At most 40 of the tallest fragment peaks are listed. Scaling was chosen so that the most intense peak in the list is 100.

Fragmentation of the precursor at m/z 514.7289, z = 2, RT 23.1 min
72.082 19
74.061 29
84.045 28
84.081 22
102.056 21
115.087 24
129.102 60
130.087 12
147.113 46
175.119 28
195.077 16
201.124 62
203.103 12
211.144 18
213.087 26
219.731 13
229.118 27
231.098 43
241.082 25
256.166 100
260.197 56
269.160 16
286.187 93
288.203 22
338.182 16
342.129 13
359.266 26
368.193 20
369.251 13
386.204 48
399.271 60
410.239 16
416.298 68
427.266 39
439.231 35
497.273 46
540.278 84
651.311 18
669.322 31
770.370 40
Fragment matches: 175.119 is y1 +R | 338.182 is y2 +Y | 439.231 is y3 +T | 540.278 is y4 +T | 669.322 is y5 +E | 770.370 is y6 +T | 651.311 is y5-H2O | 241.082 is b2-H2O | 342.129 is b3-H2O | 102.056 is a1 | 231.098 is a2 | 74.061 is imm. T | 84.045 is imm. E-H2O
Matches:
  EETETTYR [confident]
Modified residues: none; Elemental formula: C42H65N11O19; Calculated mass: 1027.4458 Da; Matched intensity: 30%; Bond coverage: 6 of 7; Residues whose order the peaks leave open: none

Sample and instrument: The sample derives from Drosophila melanogaster. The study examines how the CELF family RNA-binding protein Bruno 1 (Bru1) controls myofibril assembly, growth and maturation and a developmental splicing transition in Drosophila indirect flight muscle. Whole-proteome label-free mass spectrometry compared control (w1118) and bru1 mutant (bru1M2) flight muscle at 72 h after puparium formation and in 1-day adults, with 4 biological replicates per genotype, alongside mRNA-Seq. Sample details: material: flight muscle. Cleaved with trypsin. Fragmentation by HCD; spectra measured on Q Exactive HF.